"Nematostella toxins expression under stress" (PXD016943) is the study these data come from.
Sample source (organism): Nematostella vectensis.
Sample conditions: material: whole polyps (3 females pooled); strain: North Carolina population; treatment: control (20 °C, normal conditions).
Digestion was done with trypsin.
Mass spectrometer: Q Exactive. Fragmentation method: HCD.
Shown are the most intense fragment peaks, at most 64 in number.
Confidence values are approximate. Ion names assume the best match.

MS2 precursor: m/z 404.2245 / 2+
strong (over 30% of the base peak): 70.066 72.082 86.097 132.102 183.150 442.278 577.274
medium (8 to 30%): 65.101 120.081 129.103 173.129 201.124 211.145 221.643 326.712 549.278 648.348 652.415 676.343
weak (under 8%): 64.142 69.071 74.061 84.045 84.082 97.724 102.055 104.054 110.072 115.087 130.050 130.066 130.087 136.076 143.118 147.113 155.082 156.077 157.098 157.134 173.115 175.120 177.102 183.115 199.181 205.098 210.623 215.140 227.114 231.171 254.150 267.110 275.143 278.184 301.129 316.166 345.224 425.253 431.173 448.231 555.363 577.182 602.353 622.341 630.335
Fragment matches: 132.102: y1 +L, 231.171: y2 +V, 448.231: b4, 577.274: b5 +E, 676.343: b6 +V, 227.114: b2-NH3, 549.278: a5, 648.348: a6, 177.102: int. GF-CO, 205.098: int. GF, 72.082: Imm-V, 84.045: Imm-E-H2O, 86.097: Imm-L/I, 102.055: Imm-E, 120.081: Imm-F
Hits:
* SRGFEVL, tentative, 60%
Precursor neutral mass: 806.434 Da